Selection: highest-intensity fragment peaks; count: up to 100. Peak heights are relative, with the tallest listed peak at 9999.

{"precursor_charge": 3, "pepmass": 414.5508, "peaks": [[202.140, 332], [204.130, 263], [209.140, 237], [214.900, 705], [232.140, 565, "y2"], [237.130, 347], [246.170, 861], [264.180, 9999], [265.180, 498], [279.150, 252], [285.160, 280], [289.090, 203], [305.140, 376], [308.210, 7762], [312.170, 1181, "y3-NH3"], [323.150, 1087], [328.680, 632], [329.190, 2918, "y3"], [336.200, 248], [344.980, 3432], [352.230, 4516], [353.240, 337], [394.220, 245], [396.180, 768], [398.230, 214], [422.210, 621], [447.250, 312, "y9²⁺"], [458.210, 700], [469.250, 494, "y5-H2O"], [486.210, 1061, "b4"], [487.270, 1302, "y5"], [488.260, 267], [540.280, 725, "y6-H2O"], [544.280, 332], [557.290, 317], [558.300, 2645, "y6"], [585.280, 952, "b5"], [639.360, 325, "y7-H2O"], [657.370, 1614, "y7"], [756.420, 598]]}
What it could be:
  YGQHVVAGTPGR | 99%
Formula: C54H84N18O16 | Theoretical neutral mass: 1240.6313 Da | Backbone bonds with an ion: 7 of 11 | Source protein: Eukaryotic initiation factor 4A-III (Eif4a3, Q3B8Q2) | Location: 155-166 | Organism: Rattus norvegicus | Precursor neutral mass: 1240.631 Da | Order not fixed by the main ion series: Y1-Q3, G8-T9, G11-R12

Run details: Taxon: Rattus norvegicus. Primary rat hepatocyte proteins digested and analysed by LC-MS/MS on a Q Exactive HF-X to identify 3-OH-NBP-modified Cys, Lys and Ser sites. Cleaved with trypsin. Run on Q Exactive HF-X.